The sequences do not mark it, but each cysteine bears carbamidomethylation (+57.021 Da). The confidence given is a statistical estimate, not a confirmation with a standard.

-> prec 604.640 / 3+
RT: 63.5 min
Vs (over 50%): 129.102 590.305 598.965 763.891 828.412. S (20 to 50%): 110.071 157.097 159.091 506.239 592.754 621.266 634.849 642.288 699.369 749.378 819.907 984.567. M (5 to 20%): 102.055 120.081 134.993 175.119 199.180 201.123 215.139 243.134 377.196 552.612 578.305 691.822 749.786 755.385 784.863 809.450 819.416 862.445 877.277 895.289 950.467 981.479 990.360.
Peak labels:
- E immonium, 102.055
- H immonium, 110.071
- a1, 129.102
- b1, 157.097
- y1, 175.119
- internal EI-28, 215.139
- internal EI, 243.134
- y3, 377.196
- y4, 506.239
- y13^3, 552.612
- y9^2, 578.305
- precursor-17^3, 598.965
- y5, 621.266
- y10^2, 634.849
- y11^2, 699.369
- y12^2, 763.891
- y13^2, 828.412
- y7, 862.445
- b7, 950.467
Assignment: [+43.0058]-LEEEIRHLKDEMAR, near certain, 99%
Modifications: carbamylation on the N-terminus; Chemical formula: C75H126N24O26S; Calculated monoisotopic mass: 1810.8996 Da; Matched intensity: 61%; From protein: Desmin (DES, P17661); Protein positions: 370-383; Order not shown by the fragments: R6-H7, L8-K9, M12-A13

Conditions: Taxon: Homo sapiens. Conditions of this sample: run type: fraction series; material: ureter tissue; clinical group: healthy; extract: whole tissue protein extract, OFFGel isoelectric focusing prefractionation, tryptic digest; method: Q Exactive, 120 min reversed-phase gradient, DDA; fraction: OFFGel fraction 4. The protease used was trypsin. The spectra were recorded with HCD fragmentation.